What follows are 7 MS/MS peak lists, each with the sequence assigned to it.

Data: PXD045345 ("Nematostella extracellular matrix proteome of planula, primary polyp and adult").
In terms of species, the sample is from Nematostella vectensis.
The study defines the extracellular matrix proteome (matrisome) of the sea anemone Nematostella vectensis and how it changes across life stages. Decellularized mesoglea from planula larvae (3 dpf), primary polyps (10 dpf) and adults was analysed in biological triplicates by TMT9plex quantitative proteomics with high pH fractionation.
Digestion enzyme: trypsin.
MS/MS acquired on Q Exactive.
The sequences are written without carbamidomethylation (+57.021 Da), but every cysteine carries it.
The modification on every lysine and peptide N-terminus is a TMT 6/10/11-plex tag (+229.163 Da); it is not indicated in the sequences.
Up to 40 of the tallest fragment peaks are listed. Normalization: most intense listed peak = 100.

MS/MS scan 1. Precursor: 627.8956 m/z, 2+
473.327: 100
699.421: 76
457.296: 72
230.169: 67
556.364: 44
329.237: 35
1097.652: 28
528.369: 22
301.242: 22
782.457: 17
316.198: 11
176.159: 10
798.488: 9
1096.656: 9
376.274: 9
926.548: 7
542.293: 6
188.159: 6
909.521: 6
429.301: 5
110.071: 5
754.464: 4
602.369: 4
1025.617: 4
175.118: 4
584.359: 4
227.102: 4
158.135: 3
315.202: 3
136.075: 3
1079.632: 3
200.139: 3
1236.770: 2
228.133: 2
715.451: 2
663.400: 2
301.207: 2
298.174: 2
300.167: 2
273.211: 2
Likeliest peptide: VQVPEPK
Confidence in the match: almost certain
Next best: none in contention
Error: +1.4 ppm; Matched intensity: 83%; Backbone bonds with an ion: 6 of 6
Labelled peaks:
* 376.274 = y1
* 473.327 = y2
* 602.369 = y3
* 699.421 = y4
* 798.488 = y5
* 926.548 = y6
* 329.237 = b1
* 457.296 = b2
* 556.364 = b3
* 782.457 = b5
* 584.359 = y3-H2O
* 909.521 = y6-NH3
* 301.242 = a1
* 429.301 = a2
* 528.369 = a3
* 754.464 = a5
* 200.139 = QV-CO internal
* 227.102 = PE internal
* 228.133 = QV internal
* 230.169 = cleaved tag

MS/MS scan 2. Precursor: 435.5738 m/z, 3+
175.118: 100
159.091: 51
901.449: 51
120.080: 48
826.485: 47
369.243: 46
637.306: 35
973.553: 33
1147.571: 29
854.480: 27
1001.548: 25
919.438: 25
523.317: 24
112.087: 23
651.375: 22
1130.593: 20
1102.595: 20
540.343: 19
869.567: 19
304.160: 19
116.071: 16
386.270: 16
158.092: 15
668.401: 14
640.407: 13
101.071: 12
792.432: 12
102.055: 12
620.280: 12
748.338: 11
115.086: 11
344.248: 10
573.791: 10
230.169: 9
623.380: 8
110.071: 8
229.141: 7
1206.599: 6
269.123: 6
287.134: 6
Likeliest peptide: RPGQWFER
Confidence in the match: almost certain
Next best: none in contention
Error: +0.6 ppm; Matched intensity: 73%; Backbone bonds with an ion: 6 of 7
Labelled peaks:
* 175.118 = y1
* 304.160 = y2
* 637.306 = y4
* 919.438 = y7
* 386.270 = b1
* 540.343 = b3
* 668.401 = b4
* 854.480 = b5
* 1001.548 = b6
* 1130.593 = b7
* 158.092 = y1-NH3
* 287.134 = y2-NH3
* 620.280 = y4-NH3
* 748.338 = y5-NH3
* 523.317 = b3-NH3
* 651.375 = b4-NH3
* 640.407 = a4
* 826.485 = a5
* 973.553 = a6
* 1102.595 = a7
* 101.071 = imm. Q
* 102.055 = imm. E
* 112.087 = imm. R-NH3
* 120.080 = imm. F
* 159.091 = imm. W
* 230.169 = cleaved tag

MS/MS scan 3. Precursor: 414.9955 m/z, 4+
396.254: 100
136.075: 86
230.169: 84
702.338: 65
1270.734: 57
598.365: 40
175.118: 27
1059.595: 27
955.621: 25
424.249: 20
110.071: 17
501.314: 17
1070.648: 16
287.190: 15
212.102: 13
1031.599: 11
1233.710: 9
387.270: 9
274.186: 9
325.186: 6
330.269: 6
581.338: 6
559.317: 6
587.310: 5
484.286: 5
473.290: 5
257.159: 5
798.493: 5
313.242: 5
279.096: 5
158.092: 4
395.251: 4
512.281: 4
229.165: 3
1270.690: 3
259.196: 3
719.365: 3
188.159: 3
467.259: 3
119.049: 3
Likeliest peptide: GHYDKPNIVR
Confidence in the match: almost certain
Next best: none in contention
Error: +0.9 ppm; Matched intensity: 87%; Backbone bonds with an ion: 9 of 9
Labelled peaks:
* 175.118 = y1
* 274.186 = y2
* 387.270 = y3
* 501.314 = y4
* 598.365 = y5
* 955.621 = y6
* 1070.648 = y7
* 1233.710 = y8
* 287.190 = b1
* 424.249 = b2
* 587.310 = b3
* 702.338 = b4
* 1059.595 = b5
* 1270.690 = b7
* 158.092 = y1-NH3
* 257.159 = y2-NH3
* 484.286 = y4-NH3
* 581.338 = y5-NH3
* 259.196 = a1
* 396.254 = a2
* 559.317 = a3
* 1031.599 = a5
* 212.102 = PN internal
* 279.096 = YD internal
* 325.186 = PNI internal
* 473.290 = DK internal
* 110.071 = imm. H
* 136.075 = imm. Y
* 230.169 = cleaved tag

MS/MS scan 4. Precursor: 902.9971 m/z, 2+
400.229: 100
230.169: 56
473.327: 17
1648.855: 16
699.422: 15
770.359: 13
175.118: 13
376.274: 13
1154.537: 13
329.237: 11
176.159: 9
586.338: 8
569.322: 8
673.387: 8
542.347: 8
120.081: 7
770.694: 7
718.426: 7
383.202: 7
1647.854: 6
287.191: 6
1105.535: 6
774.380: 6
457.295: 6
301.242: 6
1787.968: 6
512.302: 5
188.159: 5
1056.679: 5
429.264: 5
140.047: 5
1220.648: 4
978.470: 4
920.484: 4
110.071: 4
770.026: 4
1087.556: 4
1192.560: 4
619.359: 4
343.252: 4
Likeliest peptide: VQEWLSDVNEK
Confidence in the match: highly likely
Next best: none in contention
Error: +1.3 ppm; Matched intensity: 27%; Backbone bonds with an ion: 7 of 10
Labelled peaks:
* 376.274 = y1
* 619.359 = y3
* 718.426 = y4
* 920.484 = y6
* 329.237 = b1
* 457.295 = b2
* 586.338 = b3
* 1087.556 = b7
* 301.242 = a1
* 230.169 = cleaved tag

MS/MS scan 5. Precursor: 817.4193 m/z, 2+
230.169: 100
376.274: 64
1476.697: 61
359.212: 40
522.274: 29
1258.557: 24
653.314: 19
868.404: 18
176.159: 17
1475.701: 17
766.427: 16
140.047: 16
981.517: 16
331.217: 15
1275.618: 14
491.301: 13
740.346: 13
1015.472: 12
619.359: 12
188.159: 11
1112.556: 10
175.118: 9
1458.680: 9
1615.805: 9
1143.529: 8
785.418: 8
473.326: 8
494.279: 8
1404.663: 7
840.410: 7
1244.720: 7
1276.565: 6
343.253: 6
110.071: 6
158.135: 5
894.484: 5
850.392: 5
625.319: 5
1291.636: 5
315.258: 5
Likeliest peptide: EYMSQFQDK
Confidence in the match: almost certain
Next best: none in contention
Error: +1.0 ppm; Matched intensity: 68%; Backbone bonds with an ion: 8 of 8
Labelled peaks:
* 376.274 = y1
* 491.301 = y2
* 619.359 = y3
* 766.427 = y4
* 894.484 = y5
* 981.517 = y6
* 1112.556 = y7
* 1275.618 = y8
* 359.212 = b1
* 522.274 = b2
* 653.314 = b3
* 740.346 = b4
* 868.404 = b5
* 1015.472 = b6
* 1143.529 = b7
* 1258.557 = b8
* 850.392 = b5-H2O
* 331.217 = a1
* 494.279 = a2
* 625.319 = a3
* 840.410 = a5
* 230.169 = cleaved tag

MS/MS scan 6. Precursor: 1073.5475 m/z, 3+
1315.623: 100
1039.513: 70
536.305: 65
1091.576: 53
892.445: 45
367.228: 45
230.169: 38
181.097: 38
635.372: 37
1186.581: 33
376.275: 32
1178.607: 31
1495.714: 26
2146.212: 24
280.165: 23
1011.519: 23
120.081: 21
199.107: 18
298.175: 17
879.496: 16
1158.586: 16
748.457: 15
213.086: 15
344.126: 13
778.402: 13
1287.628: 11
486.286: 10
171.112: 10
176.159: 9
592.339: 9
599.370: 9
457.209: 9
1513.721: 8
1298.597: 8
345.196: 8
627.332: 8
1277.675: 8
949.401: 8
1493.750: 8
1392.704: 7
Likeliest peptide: HPQGENFFEPTVLTDVSPDMLVCK
Confidence in the match: almost certain
Next best: none in contention
Error: +0.4 ppm; Matched intensity: 93%; Backbone bonds with an ion: 18 of 23
Labelled peaks:
* 376.275 = y1
* 536.305 = y2
* 635.372 = y3
* 748.457 = y4
* 879.496 = y5
* 1091.576 = y7
* 1178.607 = y8
* 1277.675 = y9
* 1392.704 = y10
* 1493.750 = y11
* 367.228 = b1
* 592.339 = b3
* 778.402 = b5
* 892.445 = b6
* 1039.513 = b7
* 1186.581 = b8
* 1315.623 = b9
* 1513.721 = b11
* 1298.597 = b9-NH3
* 1495.714 = b11-H2O
* 1011.519 = a7
* 1158.586 = a8
* 1287.628 = a9
* 171.112 = PT-CO internal
* 181.097 = PT-H2O internal
* 199.107 = PT internal
* 213.086 = PD internal
* 280.165 = PTV-H2O internal
* 298.175 = PTV internal
* 344.126 = PDM internal
* 457.209 = PDML internal
* 627.332 = PTVLTD internal
* 120.081 = imm. F
* 230.169 = cleaved tag

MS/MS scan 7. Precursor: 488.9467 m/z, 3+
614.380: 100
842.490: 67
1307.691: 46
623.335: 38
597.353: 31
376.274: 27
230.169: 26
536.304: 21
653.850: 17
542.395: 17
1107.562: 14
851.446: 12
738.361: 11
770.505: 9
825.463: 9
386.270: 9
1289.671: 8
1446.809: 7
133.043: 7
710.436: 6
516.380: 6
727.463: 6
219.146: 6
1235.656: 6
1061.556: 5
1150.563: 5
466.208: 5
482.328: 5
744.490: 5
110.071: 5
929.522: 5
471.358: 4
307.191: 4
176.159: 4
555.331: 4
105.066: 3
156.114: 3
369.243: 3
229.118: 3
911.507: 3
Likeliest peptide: RLDLDSCK
Confidence in the match: almost certain
Next best: none in contention
Error: +0.7 ppm; Matched intensity: 68%; Backbone bonds with an ion: 6 of 7
Labelled peaks:
* 376.274 = y1
* 536.304 = y2
* 623.335 = y3
* 738.361 = y4
* 851.446 = y5
* 386.270 = b1
* 614.380 = b3
* 727.463 = b4
* 842.490 = b5
* 929.522 = b6
* 482.328 = b2-NH3
* 597.353 = b3-NH3
* 710.436 = b4-NH3
* 825.463 = b5-NH3
* 911.507 = b6-H2O
* 471.358 = a2
* 229.118 = LD internal
* 133.043 = imm. C(cam)
* 230.169 = cleaved tag